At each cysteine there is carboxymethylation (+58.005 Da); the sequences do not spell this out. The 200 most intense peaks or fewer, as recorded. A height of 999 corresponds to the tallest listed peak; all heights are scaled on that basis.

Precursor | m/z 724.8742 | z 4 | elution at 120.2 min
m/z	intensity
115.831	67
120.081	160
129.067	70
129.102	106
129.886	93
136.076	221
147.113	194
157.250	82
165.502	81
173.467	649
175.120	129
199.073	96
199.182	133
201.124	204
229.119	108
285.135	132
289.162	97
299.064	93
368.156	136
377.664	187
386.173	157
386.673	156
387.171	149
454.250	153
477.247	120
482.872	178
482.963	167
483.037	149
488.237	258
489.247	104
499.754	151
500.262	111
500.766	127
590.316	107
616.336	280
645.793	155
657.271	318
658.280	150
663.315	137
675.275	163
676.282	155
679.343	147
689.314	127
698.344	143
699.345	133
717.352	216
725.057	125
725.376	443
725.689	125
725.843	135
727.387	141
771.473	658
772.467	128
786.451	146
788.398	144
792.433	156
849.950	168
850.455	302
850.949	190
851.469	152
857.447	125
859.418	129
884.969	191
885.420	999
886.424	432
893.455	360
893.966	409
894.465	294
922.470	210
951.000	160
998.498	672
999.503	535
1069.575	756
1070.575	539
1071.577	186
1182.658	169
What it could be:
  FHDTSSPLLISGTSAAELPWAVKPEDK [0.99]
Molecular formula: C131H202N32O42
Share of listed intensity explained: 49%
Order not fixed by the main ion series: F1-H2, D3-S6, P7-L8, G12-S14, A15-E17, P19-W20, A21-V22, P24-D26
Marked peaks: 885.42 b8 | 1069.58 y9 | 998.50 b9 | 1070.58 y9 M+1 | 999.50 b9 M+1 | 886.42 b8 M+1 | 893.46 y17^2 | 657.27 b6-H2O | 850.46 y16^2 M+1 | 616.34 y5 | 488.24 y4 | 201.12 int(IS) | 147.11 y1 | 850.95 y16^2 M+2 | 377.66 b7-H2O^2 | 1071.58 y9 M+2 | 1182.66 y10 | 849.95 y16^2 | 675.28 b6 | 120.08 imm. F | 454.25 int(PWAV) | 499.75 b9^2 | 658.28 b6-H2O M+1 | 786.45 y7 | 727.39 y13^2 | 285.14 b2 | 129.10 y1-H2O

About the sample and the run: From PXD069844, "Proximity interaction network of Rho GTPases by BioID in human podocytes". Species of origin: Homo sapiens. Conditions of this sample: material: immortalized podocytes, streptavidin pulldown; treatment: BioID bait Rac1; genotype: wild type. The proteins were cleaved with trypsin. What were the spectra measured on? Orbitrap Fusion.